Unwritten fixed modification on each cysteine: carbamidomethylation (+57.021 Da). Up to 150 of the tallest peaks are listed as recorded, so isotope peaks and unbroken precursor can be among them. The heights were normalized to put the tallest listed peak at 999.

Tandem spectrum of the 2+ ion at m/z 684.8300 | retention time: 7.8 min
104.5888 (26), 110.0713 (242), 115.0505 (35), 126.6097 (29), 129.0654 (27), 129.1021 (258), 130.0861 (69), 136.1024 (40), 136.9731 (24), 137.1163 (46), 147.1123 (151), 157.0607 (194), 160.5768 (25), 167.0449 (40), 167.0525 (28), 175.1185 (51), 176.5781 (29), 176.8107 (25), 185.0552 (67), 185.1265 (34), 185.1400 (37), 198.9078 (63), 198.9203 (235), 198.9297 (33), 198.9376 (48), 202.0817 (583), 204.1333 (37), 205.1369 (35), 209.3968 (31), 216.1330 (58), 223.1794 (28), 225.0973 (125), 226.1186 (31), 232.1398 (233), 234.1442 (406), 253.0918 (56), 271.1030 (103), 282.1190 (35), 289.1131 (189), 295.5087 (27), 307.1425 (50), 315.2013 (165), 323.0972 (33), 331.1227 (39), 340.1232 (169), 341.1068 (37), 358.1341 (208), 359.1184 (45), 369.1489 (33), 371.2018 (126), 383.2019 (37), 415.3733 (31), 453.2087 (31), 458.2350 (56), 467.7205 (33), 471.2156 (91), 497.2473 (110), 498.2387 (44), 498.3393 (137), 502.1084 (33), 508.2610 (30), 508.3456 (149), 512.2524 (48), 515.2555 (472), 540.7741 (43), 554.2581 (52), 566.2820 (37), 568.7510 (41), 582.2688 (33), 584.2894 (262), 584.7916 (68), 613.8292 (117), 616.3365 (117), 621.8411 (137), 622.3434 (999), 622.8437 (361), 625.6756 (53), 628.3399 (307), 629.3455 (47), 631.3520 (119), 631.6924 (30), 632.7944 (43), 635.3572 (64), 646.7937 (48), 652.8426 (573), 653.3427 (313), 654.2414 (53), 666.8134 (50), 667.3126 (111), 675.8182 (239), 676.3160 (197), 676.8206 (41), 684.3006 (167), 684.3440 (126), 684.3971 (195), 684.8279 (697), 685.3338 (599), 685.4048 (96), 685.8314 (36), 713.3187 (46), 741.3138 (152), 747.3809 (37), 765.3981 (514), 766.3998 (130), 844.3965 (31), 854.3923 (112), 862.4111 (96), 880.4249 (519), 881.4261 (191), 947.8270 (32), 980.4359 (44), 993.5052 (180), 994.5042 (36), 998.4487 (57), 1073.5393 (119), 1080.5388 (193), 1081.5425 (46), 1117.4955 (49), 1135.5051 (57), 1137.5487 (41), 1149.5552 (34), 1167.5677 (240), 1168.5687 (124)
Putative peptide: SNSSIDHLGSHSK
How sure: 0.99
PTMs: none; Share of listed intensity explained: 58%; Bonds covered: 11 of 12; Protein: Protein Shroom2 (SHROOM2, Q13796); Precursor neutral mass: 1367.645 Da
Ions assigned: prec(2+) (684.8279); prec(2+) M+1 (685.3338); b2 (202.0817); y8 (880.4249); y7 (765.3981); y5 (515.2555); y2 (234.1442); y6 (628.3399); y11(2+) (584.2894); y1-H2O (129.1021); immonium H (110.0713); y11 (1167.5677); prec-H2O(2+) (675.8182); b4-H2O (358.1341); prec-H2O(2+) M+1 (676.3160); y10 (1080.5388); y8 M+1 (881.4261); b3 (289.1131); y9 (993.5052); b7 (741.3138); y1 (147.1123); y7 M+1 (766.3998); y3 (371.2018); int(SH) (225.0973); y11 M+1 (1168.5687); b8 (854.3923); y5-H2O (497.2473); b3-H2O (271.1030); y8-H2O (862.4111); b5-H2O (471.2156); y1-NH3 (130.0861); y11(2+) M+1 (584.7916); b2-NH3 (185.0552); y2-H2O (216.1330); b11 (1135.5051); b10 (998.4487); y4 (458.2350); int(DH) (253.0918); b11-H2O (1117.4955); y6 M+1 (629.3455); y10 M+1 (1081.5425); a7 (713.3187); b4-NH3 (359.1184); b10-H2O (980.4359); y10(2+) (540.7741); y12-NH3(2+) (632.7944); prec-H2O(2+) M+2 (676.8206); y7-H2O (747.3809); y7(2+) (383.2019); prec(2+) M+2 (685.8314); y9 M+1 (994.5042); int(GSH) (282.1190); y11-H2O (1149.5552); int(GSHS) (369.1489); int(SIDH) (453.2087)

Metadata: Species sampled: Homo sapiens. Sample conditions: strain: HEK293; material: cells; extract: total proteome; method: SILAC labelling; fraction: 01. The proteins were cleaved with trypsin. Precursors were fragmented using HCD.